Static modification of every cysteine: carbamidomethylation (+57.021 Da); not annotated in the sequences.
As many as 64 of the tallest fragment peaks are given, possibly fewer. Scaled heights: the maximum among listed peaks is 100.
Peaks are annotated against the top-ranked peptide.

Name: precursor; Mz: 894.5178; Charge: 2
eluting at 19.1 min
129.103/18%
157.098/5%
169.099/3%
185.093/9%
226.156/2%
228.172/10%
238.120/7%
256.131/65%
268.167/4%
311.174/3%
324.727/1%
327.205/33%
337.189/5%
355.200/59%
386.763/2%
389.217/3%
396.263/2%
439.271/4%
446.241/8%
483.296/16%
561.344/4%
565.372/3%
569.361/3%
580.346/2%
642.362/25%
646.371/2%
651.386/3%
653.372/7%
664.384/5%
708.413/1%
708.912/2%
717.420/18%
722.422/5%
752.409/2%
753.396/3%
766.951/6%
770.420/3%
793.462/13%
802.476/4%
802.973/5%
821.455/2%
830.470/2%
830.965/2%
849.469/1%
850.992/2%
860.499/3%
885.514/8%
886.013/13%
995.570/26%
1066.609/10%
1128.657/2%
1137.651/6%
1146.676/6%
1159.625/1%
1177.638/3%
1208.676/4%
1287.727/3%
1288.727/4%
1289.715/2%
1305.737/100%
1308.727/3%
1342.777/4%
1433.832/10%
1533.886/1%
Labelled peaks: 129.103 [y1-H2O], 157.098 [a2], 169.099 [PA internal], 185.093 [b2], 226.156 [KP internal], 228.172 [VK internal], 238.120 [b3-H2O], 256.131 [b3], 268.167 [PAV internal], 311.174 [PAAA internal], 327.205 [a4], 337.189 [b4-H2O], 355.200 [b4], 389.217 [y4], 396.263 [PAVK internal], 446.241 [y5], 483.296 [b5], 580.346 [b6], 642.362 [y7], 651.386 [b7], 653.372 [y14++], 708.912 [y15-NH3++], 717.420 [y15++], 722.422 [b8], 753.396 [y8-NH3], 766.951 [y16++], 770.420 [y8], 793.462 [b9], 802.476 [y17++], 802.973 [y17++ 13C], 821.455 [b18++], 885.514 [prec-H2O++], 886.013 [prec-H2O++ 13C], 995.570 [y10], 1066.609 [y11], 1128.657 [b12-H2O], 1137.651 [y12], 1146.676 [b12], 1208.676 [y13], 1305.737 [y14], 1433.832 [y15]
First choice: SPAVKPAAAPKQPVGGGQK, 99%
Modified residues: none
Elemental formula: C79H134N24O23
Precursor error: +8.8 ppm
Share of listed intensity explained: 90%
From protein: Nucleolar and coiled-body phosphoprotein 1 (NOLC1, Q14978)
Protein positions: 397-415
Organism: Homo sapiens

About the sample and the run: Source organism: Homo sapiens. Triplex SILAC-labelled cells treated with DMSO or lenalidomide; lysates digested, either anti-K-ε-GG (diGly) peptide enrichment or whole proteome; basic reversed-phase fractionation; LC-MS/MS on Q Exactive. Conditions of this sample: extract: whole proteome; method: triplex SILAC (light/medium/heavy), basic reversed-phase fractionation, Q Exactive; silac mix: light lenalidomide 1 uM, medium lenalidomide 10 uM, heavy DMSO; fraction: 01. The digestion used trypsin. For these spectra the fragmentation method was HCD.